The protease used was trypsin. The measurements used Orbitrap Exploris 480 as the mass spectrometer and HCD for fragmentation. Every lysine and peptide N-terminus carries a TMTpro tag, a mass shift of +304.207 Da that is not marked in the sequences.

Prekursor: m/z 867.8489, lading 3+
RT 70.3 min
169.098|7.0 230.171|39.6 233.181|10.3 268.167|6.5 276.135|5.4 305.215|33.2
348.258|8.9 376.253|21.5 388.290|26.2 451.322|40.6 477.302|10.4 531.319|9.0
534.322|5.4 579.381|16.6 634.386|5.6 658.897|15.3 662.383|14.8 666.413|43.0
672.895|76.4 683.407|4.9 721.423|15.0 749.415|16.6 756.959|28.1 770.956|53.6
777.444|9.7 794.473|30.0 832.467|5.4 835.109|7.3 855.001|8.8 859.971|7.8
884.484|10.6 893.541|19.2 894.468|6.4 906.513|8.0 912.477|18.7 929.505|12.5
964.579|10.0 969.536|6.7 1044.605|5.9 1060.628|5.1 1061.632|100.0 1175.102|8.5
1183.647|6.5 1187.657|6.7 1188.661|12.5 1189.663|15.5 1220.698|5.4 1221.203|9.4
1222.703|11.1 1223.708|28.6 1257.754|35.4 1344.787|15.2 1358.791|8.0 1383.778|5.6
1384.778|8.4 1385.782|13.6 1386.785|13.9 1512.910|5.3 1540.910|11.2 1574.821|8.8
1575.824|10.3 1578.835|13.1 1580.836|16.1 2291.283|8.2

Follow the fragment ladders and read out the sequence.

The precursor ion (m/z 867.8489, charge 3+) has a neutral mass of 2600.525 Da.

y fragments, read from the C-terminus, starting with one water and one proton (19.018):
y1 451.322: +432.304 = K(+304.21)
y2 579.381: +128.059 = Q
y3 666.413: +87.032 = S
y4 794.473: +128.060 = Q
y5 893.541: +99.068 = V
y6 964.579: +71.038 = A
y7 1061.632: +97.053 = P
y9 1257.754: +196.122 = a gap consistent with P + V
Spacing between the final y ion and MH+: 1343.78 = a stretch of undetermined residues

From the N-terminus, the b series, with one proton (1.007) as its origin:
b1 376.253: +375.246 = A with the terminal +304.21
b2 477.302: +101.049 = T
b3 534.322: +57.020 = G
b4 662.383: +128.061 = Q
b5 749.415: +87.032 = S
b6 912.477: +163.062 = Y
b7 1344.787: +432.310 = K(+304.21)
b9 1540.910: +196.123 = a gap consistent with P + V

The steps fix ATGQSYK[196.123 Da]PAVQSQK, where a mass stands for residues that they leave open.

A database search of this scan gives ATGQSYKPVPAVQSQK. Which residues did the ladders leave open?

- PV: calculated 196.121, observed 196.123
The whole peptide comes to 2600.511 Da, against 2600.525 measured.

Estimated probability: 99%
Interpreted peaks:
169.098 → PA internal
268.167 → VPA internal
305.215 → intact tag
348.258 → a1
376.253 → b1
451.322 → y1
477.302 → b2
531.319 → y7²⁺
534.322 → b3
579.381 → y2
634.386 → a4
662.383 → b4
666.413 → y3
672.895 → b7²⁺
683.407 → SYK internal
721.423 → b8²⁺
749.415 → b5
770.956 → b9²⁺
777.444 → y4-NH3
794.473 → y4
855.001 → b11²⁺
884.484 → a6
893.541 → y5
894.468 → b6-H2O
912.477 → b6
964.579 → y6
1044.605 → y7-NH3
1061.632 → y7
1257.754 → y9
1344.787 → b7
1512.910 → a9
1540.910 → b9